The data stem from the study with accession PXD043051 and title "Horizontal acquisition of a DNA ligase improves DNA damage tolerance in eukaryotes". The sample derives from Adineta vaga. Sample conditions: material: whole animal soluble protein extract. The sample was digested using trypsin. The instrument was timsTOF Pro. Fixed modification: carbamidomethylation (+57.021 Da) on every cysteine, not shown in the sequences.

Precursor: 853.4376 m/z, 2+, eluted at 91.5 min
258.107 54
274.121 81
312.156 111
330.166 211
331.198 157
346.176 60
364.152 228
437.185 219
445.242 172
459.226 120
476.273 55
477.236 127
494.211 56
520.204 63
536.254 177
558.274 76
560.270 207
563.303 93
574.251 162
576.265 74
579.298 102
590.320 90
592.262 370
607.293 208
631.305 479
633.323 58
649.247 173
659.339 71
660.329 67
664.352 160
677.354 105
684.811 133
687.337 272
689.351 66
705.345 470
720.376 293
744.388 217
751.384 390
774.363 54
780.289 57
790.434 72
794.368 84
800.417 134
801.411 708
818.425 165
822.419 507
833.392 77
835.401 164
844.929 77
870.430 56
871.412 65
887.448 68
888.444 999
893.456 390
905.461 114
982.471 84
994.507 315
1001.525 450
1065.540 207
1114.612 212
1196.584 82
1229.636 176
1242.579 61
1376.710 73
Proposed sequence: DITFDLLSGIANDPSK (confidence 99%)
Formula: C75H120N18O27
Calculated monoisotopic mass: 1704.8570 Da
Mass error: +2.1 ppm
Backbone bonds with an ion: 10 of 15
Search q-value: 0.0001
Precursor neutral mass: 1704.861 Da
Fragment matches: 312.156 [b3-H2O], 330.166 [b3], 331.198 [y3], 364.152 [TFD internal], 459.226 [b4-H2O], 477.236 [b4], 560.270 [y5], 574.251 [b5-H2O], 592.262 [b5], 631.305 [y6], 677.354 [a6], 687.337 [b6-H2O], 705.345 [b6], 744.388 [y7], 790.434 [a7], 800.417 [b7-H2O], 801.411 [y8], 818.425 [b7], 844.929 [precursor-NH3 2+], 870.430 [y9-H2O], 871.412 [y9-NH3], 887.448 [b8-H2O], 888.444 [y9], 905.461 [b8], 1001.525 [y10], 1114.612 [y11], 1229.636 [y12], 1376.710 [y13]